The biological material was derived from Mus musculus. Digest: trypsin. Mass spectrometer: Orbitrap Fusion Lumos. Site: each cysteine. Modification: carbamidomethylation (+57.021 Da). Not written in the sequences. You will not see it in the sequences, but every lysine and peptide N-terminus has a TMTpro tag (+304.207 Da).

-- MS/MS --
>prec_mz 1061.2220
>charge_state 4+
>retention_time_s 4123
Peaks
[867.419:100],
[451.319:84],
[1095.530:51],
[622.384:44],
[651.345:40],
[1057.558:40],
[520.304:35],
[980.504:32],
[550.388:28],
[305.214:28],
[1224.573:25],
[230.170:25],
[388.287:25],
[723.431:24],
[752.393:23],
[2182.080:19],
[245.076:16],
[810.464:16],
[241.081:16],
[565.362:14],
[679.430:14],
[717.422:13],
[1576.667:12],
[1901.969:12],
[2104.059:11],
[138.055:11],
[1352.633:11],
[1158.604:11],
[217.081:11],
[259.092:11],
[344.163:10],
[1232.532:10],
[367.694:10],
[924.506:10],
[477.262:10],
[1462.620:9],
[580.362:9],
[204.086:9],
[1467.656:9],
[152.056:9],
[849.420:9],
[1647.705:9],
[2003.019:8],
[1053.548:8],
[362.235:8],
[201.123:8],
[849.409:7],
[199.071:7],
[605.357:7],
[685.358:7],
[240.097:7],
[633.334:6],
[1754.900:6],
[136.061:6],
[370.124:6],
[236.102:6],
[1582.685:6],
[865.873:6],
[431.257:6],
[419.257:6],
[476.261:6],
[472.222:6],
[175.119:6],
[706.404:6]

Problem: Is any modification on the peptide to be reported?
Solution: Yes, as follows: phosphorylation on S14.

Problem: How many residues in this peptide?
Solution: The peptide is 30 residues long.

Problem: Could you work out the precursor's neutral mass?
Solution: Result 4240.859 Da; calc: (m/z − 1.00728) × 4.

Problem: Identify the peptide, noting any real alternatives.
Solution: GGTMTDLDEQDDES(ph)METTGKDEDENSTGNK [0.85]; else GGTMTDLDEQDDESMET(ph)TGKDEDENSTGNK [0.10]

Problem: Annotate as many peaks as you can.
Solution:
internal TD-18 199.071
internal TD 217.081
internal DE 245.076
cleaved tag 305.214
b1 362.235
b2 419.257
y1 451.319
b3 520.304
y2 565.362
y3-17 605.357
y3 622.384
b4-18 633.334
b4 651.345
y4-17 706.404
y4 723.431
b5 752.393
y5 810.464
b6-18 849.409
b6 867.419
y6 924.506
b7 980.504
y7 1053.548
b8 1095.530
b9 1224.573
b10 1352.633
b11 1467.656
b12 1582.685
y12 1901.969
y13 2003.019
y14 2104.059

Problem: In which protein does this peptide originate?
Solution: SWI/SNF complex subunit SMARCC2 (Smarcc2, Q6PDG5), residues 374 to 403.

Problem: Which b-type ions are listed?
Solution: b1, b2, b3, b4, b5, b6, b7, b8, b9, b10, b11 and b12.

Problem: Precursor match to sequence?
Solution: Calculated m/z 1061.2224 implies an error of -0.4 ppm.